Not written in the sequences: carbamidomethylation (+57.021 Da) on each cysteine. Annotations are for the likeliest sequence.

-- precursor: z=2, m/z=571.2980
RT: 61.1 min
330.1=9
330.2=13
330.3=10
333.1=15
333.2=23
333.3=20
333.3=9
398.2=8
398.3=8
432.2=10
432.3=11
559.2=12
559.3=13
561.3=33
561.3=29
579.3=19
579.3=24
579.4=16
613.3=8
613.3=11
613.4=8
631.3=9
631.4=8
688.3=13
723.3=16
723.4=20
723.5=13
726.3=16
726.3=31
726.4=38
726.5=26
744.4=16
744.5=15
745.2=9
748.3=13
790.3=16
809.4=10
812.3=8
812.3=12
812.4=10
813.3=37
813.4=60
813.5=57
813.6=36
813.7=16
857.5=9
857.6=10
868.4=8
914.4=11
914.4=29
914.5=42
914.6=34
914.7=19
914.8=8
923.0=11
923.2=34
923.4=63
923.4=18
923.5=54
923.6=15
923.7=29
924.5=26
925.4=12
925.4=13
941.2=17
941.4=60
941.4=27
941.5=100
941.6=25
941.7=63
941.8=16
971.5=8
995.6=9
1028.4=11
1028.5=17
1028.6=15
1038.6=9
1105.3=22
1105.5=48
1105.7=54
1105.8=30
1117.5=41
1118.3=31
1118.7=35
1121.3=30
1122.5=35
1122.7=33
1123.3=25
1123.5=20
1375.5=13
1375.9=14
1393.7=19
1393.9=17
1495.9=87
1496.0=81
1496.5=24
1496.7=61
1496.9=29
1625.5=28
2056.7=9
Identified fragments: 333.2 y3; 432.3 y4; 579.3 y5; 726.4 y6; 813.4 y7; 941.5 y8; 1028.5 y9; 809.4 b7; 995.6 b9; 561.3 y5-H2O; 923.4 y8-H2O; 398.2 b4-H2O
Top candidate: LSQSFFVGEK
Match probability: 0.90
Elemental formula: C53H80N12O16
Calculated mass: 1140.5815 Da
Termini: one end was not made by the enzyme
Residues whose order the peaks leave open: G8-E9

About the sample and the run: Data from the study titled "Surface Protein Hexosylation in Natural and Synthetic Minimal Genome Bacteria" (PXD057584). The study covers Mycoplasmoides genitalium G37 and Mycoplasma mycoides subsp. capri str. GM12. Sample details: strain: JCVI-Syn3A; material: membrane-enriched cell fraction; genotype: synthetic minimal genome; medium: SP4 medium with 3 mg/mL maltose; time: stationary phase; extract: trypsin/Lys-C digest, C18 cleanup. Protein digestion was performed with trypsin. Recorded on LTQ Orbitrap Velos Pro. Fragment masses are of low resolution, good to about 0.5 m/z.